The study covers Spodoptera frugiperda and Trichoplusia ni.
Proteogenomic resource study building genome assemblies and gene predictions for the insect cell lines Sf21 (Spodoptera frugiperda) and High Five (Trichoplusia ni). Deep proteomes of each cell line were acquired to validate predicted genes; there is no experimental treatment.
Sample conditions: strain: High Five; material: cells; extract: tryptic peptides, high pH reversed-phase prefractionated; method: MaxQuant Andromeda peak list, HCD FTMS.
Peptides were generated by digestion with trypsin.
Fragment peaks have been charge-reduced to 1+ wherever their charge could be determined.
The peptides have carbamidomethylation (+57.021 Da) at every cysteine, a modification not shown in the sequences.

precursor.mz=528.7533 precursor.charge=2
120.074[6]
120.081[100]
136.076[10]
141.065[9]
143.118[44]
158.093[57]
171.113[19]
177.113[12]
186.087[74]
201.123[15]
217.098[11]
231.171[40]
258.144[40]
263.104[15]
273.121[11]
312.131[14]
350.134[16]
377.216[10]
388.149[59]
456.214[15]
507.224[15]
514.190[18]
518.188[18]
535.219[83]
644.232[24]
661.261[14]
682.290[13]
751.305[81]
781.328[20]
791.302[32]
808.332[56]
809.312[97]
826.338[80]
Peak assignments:
y2	231.171
b2	186.087
b3	273.121
b4	388.149
b5	535.219
b6	682.290
b8	826.338
b5-NH3	518.188
b7-H2O	751.305
b8-H2O	808.332
b8-NH3	809.312
a2	158.093
a5	507.224
int. GL-CO	143.118
int. GL	171.113
int. DF	263.104
imm. F	120.081
Ranking:
#1 NASDFFSGLV (almost certain)
Modifications: none
Error: -0.3 ppm
Share of listed intensity explained: 76%
Bond coverage: 6 of 9
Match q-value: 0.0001
Protein: WD repeat-containing protein 55 homolog (LOC113501471, A0A7E5WE32)
Residues: 402-411
Organism: Trichoplusia ni
Order not shown by the fragments: N1-A2, S7-G8, L9-V10